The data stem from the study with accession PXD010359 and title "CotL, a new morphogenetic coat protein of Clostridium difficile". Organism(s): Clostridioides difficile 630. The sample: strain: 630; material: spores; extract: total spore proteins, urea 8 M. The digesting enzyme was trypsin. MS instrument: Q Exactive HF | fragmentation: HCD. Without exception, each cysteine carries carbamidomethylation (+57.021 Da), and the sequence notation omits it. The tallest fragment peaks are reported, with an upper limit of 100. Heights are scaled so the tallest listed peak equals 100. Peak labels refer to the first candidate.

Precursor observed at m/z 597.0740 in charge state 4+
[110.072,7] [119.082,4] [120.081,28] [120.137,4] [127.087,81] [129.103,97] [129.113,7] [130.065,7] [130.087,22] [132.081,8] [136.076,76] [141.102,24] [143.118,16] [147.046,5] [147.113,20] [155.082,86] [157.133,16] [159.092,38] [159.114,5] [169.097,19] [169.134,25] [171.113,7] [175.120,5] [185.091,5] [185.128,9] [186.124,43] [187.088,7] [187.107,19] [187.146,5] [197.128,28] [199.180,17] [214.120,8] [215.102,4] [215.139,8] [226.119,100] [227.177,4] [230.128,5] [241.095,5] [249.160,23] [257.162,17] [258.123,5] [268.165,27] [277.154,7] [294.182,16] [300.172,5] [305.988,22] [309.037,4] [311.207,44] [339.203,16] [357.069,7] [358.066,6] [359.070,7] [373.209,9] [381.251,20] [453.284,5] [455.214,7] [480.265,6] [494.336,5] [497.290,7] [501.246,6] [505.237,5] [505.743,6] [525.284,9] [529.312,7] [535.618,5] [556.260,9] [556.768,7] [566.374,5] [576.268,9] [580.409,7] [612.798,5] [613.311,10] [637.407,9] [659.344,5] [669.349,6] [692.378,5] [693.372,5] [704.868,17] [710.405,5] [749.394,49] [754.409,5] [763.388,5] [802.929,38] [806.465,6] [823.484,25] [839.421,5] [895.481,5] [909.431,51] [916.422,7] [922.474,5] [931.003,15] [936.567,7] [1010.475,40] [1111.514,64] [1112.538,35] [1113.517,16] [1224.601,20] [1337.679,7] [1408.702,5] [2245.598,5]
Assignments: y1 +K = 147.113 | y3 +PE = 373.209 | y3²⁺ = 187.107 | y4 +R = 529.312 | y5 +Y = 692.378 | y6 +G = 749.394 | y7 +C = 909.431 | y7²⁺ = 455.214 | y8 +T = 1010.475 | y8²⁺ = 505.743 | y9 +T = 1111.514 | y9²⁺ = 556.260 | y10 +I = 1224.601 | y10²⁺ = 612.798 | y11 +L = 1337.679 | y11²⁺ = 669.349 | y12 +A = 1408.702 | y12²⁺ = 704.868 | y13²⁺ +V = 754.409 | y14²⁺ +P = 802.929 | y14³⁺ = 535.618 | y16²⁺ +GK = 895.481 | y17²⁺ +A = 931.003 | b2 +GP = 155.082 | b3 +A = 226.119 | b4 +L = 339.203 | b5 +W = 525.284 | y1-H2O = 129.103 | y1-NH3 = 130.087 | y17-NH3²⁺ = 922.474 | a2 = 127.087 | a4 = 311.207 | a5 = 497.290 | int(PA-CO) = 141.102 | int(VA-CO) = 143.118 | int(AL-CO) = 157.133 | int(PA) = 169.097 | int(PV-CO) = 169.134 | int(VA) = 171.113 | int(AL) = 185.128 | int(GK) = 186.124 | int(IT-CO) = 187.146 | int(PV) = 197.128 | int(LI-CO) = 199.180 | int(IT) = 215.139 | int(LI) = 227.177 | int(WA-CO) = 230.128 | int(AGK) = 257.162 | int(WA) = 258.123 | int(PVA) = 268.165 | int(LW) = 300.172 | int(PVAL) = 381.251 | int(PVALI) = 494.336 | imm(R) = 129.113 | imm(Y) = 136.076 | imm(W) = 159.092
Peptide call: GPALWAGKPVALITTCGYRPEK (0.99)
Modified residues: only the fixed ones
Intensity explained: 77%
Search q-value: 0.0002
Protein: NADPH-dependent FMN reductase (CD630_18070, Q187B8)
Protein positions: 116-137
Taxon: Clostridioides difficile
Neutral mass: 2384.267 Da
Order taken from the database: G1-P2, G7-K8, P20-E21